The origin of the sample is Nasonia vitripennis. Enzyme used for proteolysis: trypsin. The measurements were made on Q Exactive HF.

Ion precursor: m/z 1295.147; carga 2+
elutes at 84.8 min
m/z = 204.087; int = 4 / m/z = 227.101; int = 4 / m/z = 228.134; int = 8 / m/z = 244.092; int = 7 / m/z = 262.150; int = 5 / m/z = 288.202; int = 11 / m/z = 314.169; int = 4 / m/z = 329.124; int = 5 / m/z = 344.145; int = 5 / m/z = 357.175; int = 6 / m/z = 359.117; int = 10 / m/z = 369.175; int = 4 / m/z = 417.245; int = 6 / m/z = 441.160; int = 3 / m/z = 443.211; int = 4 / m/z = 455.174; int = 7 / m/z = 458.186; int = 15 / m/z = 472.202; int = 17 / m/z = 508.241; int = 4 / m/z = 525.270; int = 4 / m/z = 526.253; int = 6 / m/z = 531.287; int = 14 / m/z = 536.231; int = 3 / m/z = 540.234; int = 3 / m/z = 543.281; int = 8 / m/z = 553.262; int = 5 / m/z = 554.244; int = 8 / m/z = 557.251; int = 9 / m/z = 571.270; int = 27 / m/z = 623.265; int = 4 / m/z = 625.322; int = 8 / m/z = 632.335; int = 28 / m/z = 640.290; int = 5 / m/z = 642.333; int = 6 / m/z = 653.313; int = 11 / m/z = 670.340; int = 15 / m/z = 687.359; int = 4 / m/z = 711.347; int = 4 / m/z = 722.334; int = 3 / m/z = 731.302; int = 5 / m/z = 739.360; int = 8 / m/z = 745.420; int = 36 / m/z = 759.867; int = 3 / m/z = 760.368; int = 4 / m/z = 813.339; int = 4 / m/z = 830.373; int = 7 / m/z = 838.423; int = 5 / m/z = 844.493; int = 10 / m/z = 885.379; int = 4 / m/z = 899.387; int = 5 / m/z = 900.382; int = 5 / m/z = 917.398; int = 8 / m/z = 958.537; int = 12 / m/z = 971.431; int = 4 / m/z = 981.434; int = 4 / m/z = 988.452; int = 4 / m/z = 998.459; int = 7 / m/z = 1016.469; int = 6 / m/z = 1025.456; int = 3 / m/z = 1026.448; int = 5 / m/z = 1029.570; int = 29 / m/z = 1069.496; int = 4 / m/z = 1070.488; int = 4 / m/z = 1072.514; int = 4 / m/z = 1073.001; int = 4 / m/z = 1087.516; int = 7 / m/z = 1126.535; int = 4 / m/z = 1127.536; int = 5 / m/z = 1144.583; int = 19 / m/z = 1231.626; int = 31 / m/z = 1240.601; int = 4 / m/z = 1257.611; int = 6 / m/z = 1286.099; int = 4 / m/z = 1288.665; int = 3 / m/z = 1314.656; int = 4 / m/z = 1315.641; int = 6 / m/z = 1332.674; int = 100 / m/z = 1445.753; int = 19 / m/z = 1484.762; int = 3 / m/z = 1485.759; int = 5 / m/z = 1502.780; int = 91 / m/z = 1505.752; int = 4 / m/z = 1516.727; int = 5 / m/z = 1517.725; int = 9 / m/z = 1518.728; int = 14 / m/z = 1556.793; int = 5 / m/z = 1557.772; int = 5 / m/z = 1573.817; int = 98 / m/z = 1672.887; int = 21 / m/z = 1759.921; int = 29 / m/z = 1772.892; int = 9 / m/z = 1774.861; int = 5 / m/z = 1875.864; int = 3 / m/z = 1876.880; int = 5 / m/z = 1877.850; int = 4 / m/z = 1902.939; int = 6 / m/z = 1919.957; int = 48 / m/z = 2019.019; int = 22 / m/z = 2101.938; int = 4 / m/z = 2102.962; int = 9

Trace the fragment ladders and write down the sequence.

For precursor m/z 1295.147 and charge 2+: neutral mass 2588.279 Da.

With water plus a proton (19.018) as the starting point, the y ladder from the C-terminus reads:
y2 288.202: +269.184 = possibly L/I + R (order not shown)
y3 417.245: +129.043 = E
y4 531.287: +114.042 = N
y5 632.335: +101.048 = T
y6 745.420: +113.085 = L/I
y7 844.493: +99.073 = V
y8 958.537: +114.044 = N
y9 1029.570: +71.033 = A
y10 1144.583: +115.013 = D
y11 1231.626: +87.043 = S
y12 1332.674: +101.048 = T
y13 1445.753: +113.079 = L/I
y14 1502.780: +57.027 = G
y15 1573.817: +71.037 = A
y16 1672.887: +99.070 = V
y17 1759.921: +87.034 = S
y18 1919.957: +160.036 = C(+57.02)
y19 2019.019: +99.062 = V
MH+ exceeds the last y ion by 570.27, corresponding to an unassigned stretch

The b-ion series, read from the N-terminus, with a start of 1.007 (one proton):
b2 228.134: +227.127 = possibly A + R, or L/I + N, or Q + V (order not shown)
b3 357.175: +129.041 = E
b4 472.202: +115.027 = D
b5 571.270: +99.068 = V
b6 670.340: +99.070 = V
b7 830.373: +160.033 = C(+57.02)
b8 917.398: +87.025 = S
b9 1016.469: +99.071 = V
b10 1087.516: +71.047 = A
b12 1257.611: +170.095 = possibly A + V, or G + L/I (order not shown)

Reading, N- to C-terminus: <227.127>EDVVC[+57.0215]SVAGLTSDANVLTNE<269.184> (unresolved stretches are given as masses). L stands for leucine or isoleucine, which have the same mass.

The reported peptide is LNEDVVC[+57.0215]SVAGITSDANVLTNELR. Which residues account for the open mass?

The gap of 227.127 is LN, calculated 227.127.
The gap of 269.184 is LR, calculated 269.185.
Total: 2588.275 Da calculated, 2588.279 Da from the precursor.

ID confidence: 0.99
Annotation:
228.134 → b2
244.092 → internal NE
288.202 → y2
314.169 → internal DVV
344.145 → internal EDV
357.175 → b3
359.117 → internal NED
417.245 → y3
443.211 → internal EDVV
455.174 → b4-NH3
458.186 → internal NEDV
472.202 → b4
531.287 → y4
553.262 → b5-H2O
554.244 → b5-NH3
571.270 → b5
632.335 → y5
653.313 → b6-NH3
670.340 → b6
745.420 → y6
813.339 → b7-NH3
830.373 → b7
844.493 → y7
899.387 → b8-H2O
900.382 → b8-NH3
917.398 → b8
958.537 → y8
998.459 → b9-H2O
1016.469 → b9
1029.570 → y9
1069.496 → b10-H2O
1070.488 → b10-NH3
1087.516 → b10
1144.583 → y10
1231.626 → y11
1240.601 → b12-NH3
1257.611 → b12
1314.656 → y12-H2O
1315.641 → y12-NH3
1332.674 → y12
1445.753 → y13
1484.762 → y14-H2O
1485.759 → y14-NH3
1502.780 → y14
1556.793 → y15-NH3
1573.817 → y15
1672.887 → y16
1759.921 → y17
1902.939 → y18-NH3
1919.957 → y18
2019.019 → y19